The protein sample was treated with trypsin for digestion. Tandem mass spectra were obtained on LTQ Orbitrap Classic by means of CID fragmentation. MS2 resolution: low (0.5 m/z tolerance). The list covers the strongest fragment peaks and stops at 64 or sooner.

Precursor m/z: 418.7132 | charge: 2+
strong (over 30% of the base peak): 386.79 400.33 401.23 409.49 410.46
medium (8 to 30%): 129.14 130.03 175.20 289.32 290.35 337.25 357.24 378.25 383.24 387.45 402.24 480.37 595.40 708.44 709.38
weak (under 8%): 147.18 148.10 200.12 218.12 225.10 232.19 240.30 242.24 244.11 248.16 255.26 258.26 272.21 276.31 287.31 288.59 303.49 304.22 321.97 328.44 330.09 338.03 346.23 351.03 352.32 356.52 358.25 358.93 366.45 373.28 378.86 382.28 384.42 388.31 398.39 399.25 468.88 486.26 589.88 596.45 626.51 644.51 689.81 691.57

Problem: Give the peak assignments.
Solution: y1 147.18, y4 480.37, y5 595.40, y6 708.44, b2 242.24, b3 357.24, b4 486.26, y1-H2O 129.14, y5-H2O++ 289.32, prec-H2O++ 409.49, y5 isotope 596.45, y6 isotope 709.38

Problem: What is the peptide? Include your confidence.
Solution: KLDEGM(ox)K
ID confidence: high

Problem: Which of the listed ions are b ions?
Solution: b2, b3 and b4.